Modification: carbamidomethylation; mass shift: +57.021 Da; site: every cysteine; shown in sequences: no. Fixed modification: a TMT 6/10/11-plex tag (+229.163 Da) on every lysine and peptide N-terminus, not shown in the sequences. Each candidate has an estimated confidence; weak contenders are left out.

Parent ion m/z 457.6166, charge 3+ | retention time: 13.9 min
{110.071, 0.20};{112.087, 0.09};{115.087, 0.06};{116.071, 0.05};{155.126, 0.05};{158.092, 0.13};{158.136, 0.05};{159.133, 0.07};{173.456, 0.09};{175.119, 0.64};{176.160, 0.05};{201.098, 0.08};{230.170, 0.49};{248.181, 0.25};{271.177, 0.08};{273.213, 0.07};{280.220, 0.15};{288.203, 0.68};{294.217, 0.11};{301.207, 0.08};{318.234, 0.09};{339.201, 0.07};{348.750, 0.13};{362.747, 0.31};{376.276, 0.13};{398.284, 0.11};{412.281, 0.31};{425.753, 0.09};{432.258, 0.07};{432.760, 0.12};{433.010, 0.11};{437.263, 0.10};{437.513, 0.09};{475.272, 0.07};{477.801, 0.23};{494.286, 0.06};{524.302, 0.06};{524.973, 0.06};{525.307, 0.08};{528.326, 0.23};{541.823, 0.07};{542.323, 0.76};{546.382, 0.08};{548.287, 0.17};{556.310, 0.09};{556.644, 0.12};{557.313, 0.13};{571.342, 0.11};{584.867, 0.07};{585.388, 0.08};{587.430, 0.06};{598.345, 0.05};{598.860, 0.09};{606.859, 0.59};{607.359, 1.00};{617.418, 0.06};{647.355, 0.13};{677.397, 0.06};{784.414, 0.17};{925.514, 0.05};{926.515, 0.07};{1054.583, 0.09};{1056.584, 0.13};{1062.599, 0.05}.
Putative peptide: KHVMELR
Confidence: very high
Modifications: only the fixed ones | Molecular formula: C55[13C]8H109N15[15N]2O14S | Precursor error: +0.7 ppm | Cleavages seen: 6 of 6 | Protein match: Serine/threonine-protein kinase TAO3 (TAOK3, Q9H2K8) | Residues: 700-706
Ion assignments:
* 110.07 = imm(H)
* 112.09 = imm(R-NH3)
* 158.09 = y1-NH3
* 175.12 = y1
* 230.17 = intact tag
* 271.18 = y2-NH3
* 288.20 = y2
* 294.22 = b1^2+
* 362.75 = b2^2+
* 412.28 = b3^2+
* 477.80 = b4^2+
* 542.32 = b5^2+
* 548.29 = y4
* 587.43 = b1
* 598.86 = b6^2+
* 647.36 = y5
* 784.41 = y6

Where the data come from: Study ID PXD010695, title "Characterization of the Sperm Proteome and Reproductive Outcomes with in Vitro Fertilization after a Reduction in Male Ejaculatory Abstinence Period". The specimen is from Homo sapiens. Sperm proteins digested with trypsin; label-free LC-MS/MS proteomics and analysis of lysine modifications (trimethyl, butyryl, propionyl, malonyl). Sample conditions: material: sperm from semen; clinical group: normal. Peptides were generated by digestion with trypsin. Tandem mass spectra were obtained on Orbitrap Fusion by means of HCD fragmentation.